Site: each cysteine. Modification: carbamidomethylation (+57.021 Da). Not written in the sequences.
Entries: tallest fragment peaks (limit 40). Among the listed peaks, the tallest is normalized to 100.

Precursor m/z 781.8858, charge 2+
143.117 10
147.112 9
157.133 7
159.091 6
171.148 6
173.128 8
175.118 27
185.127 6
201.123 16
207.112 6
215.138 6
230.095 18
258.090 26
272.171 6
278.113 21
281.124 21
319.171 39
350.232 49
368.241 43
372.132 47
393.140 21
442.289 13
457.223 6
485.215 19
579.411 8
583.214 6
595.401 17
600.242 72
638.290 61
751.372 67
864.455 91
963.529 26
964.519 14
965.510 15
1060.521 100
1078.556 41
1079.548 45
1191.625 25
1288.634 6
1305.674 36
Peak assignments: 175.118 = y1 | 319.171 = y3 | 638.290 = y6 | 751.372 = y7 | 864.455 = y8 | 963.529 = y9 | 1078.556 = y10 | 1191.625 = y11 | 1305.674 = y12 | 258.090 = b2 | 372.132 = b3 | 485.215 = b4 | 600.242 = b5 | 583.214 = b5-NH3 | 230.095 = a2 | 457.223 = a4
Peptide matches:
1. [+26.0157]-ACNLDVILGFDGSR, highly likely, 85%
2. none of these, less likely, 15%
Mods: an acetaldehyde adduct on the N-terminus | Neutral mass: 1561.757 Da | Order not shown by the fragments: A1-C2, G9-D11, G12-S13

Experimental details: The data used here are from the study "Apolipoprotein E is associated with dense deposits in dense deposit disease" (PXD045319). Taxon: Homo sapiens. Recorded for this sample: material: laser-microdissected glomeruli (FFPE kidney biopsy); clinical group: dense deposit disease. Proteins were proteolysed with trypsin.